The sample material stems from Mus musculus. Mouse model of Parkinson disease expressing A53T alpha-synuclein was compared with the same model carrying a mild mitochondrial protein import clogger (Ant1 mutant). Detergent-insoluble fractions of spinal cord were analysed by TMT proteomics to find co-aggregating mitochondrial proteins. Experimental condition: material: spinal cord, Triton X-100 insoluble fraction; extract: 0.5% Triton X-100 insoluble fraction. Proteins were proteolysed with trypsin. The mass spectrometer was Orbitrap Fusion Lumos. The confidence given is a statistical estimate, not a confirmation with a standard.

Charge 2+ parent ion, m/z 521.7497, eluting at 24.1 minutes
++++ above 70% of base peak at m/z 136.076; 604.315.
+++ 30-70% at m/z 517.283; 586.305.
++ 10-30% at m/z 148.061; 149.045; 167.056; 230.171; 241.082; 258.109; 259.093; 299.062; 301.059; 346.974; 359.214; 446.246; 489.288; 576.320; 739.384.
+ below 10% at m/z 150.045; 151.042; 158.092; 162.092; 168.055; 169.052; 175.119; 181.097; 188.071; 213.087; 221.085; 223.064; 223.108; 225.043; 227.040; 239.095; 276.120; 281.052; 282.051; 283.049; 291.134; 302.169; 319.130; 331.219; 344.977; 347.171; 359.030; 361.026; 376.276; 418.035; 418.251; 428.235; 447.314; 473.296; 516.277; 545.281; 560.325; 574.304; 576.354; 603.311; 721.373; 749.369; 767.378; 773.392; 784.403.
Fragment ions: {"136.076": "Y immonium", "604.315": "b(4)", "586.305": "b(4)-H2O", "517.283": "b(3)", "576.320": "a(4)", "258.109": "y(2)-H2O", "446.246": "b(2)", "739.384": "a(5)", "148.061": "y(1)", "259.093": "y(2)-NH3", "489.288": "a(3)", "230.171": "cleaved tag", "359.214": "b(1)", "767.378": "b(5)", "331.219": "a(1)", "749.369": "b(5)-H2O", "418.251": "a(2)", "428.235": "b(2)-H2O", "276.120": "y(2)"}
Match: (tmt)-ESASYQE
Confidence: confident, 98%
PTMs: a TMT 6/10/11-plex tag on the N-terminus
Monoisotopic mass: 1041.4818 Da
Error: +3.0 ppm
Share of listed intensity explained: 65%
Cleavages seen: 6 of 6
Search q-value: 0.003
Specificity: one end was not made by the enzyme
Residues the ladder does not order: none